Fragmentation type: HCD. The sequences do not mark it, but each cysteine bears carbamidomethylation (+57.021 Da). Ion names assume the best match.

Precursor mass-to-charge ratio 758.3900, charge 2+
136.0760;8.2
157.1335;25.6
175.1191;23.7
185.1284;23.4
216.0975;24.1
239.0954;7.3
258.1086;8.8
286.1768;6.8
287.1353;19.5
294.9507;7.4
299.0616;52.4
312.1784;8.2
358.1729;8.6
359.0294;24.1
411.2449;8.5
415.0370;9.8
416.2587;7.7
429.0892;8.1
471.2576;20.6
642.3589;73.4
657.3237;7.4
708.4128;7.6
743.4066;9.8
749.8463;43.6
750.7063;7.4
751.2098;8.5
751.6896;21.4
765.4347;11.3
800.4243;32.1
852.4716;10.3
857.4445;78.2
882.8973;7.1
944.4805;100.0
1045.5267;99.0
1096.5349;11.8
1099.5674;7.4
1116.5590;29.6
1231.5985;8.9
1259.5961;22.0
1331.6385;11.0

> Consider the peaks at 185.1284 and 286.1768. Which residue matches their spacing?
Measured gap 101.0484 versus residue mass 101.0477: a match to threonine (T).

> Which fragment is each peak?
157.1335 a2+, 175.1191 y1+, 185.1284 b2+, 216.0975 internal TN, 258.1086 internal EQ, 286.1768 b3+, 287.1353 internal TNA, 416.2587 y3+, 471.2576 b5+, 642.3589 y5+, 657.3237 y13-H2O++, 743.4066 y6+, 800.4243 y7+, 857.4445 y8+, 944.4805 y9+, 1045.5267 y10+, 1116.5590 y11+, 1331.6385 y13+

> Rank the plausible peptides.
AITNATSGGTPEQIR (confidence 0.99)

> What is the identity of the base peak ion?
m/z 944.4805, ion y9+, the last 9 residues (SGGTPEQIR), charge 1+.